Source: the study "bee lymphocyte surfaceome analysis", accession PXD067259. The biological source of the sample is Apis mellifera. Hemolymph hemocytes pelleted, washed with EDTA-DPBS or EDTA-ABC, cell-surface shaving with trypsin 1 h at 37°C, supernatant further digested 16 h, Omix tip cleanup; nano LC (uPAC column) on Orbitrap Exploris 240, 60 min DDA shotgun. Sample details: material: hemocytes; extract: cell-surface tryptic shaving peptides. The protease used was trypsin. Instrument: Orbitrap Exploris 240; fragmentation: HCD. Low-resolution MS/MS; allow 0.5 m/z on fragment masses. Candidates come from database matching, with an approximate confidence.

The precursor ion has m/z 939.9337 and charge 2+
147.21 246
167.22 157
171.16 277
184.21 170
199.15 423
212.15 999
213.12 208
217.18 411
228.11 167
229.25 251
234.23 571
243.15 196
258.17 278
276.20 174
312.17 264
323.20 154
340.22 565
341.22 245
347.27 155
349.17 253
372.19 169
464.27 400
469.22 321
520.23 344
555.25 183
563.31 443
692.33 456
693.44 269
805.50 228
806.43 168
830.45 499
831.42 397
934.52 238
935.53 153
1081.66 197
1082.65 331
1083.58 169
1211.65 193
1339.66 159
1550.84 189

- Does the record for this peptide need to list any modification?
  Nope.

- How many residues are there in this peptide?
  Number of residues: 16.

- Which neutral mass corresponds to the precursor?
  Result 1877.853 Da; calc: (m/z − 1.00728) × 2.

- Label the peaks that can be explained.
  y2: 234.23
y6: 692.33
y5: 563.31
b2-H2O: 199.15
b2: 217.18
y4: 464.27
y6 iso1: 693.44
b3-H2O: 312.17
y3: 349.17
y1: 147.21
y8: 934.52
y7: 805.50
y9: 1081.66
y8 iso1: 935.53

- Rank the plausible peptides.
  ESIPNQEFEIEVDDSK
Match probability: 0.99

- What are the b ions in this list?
  b2.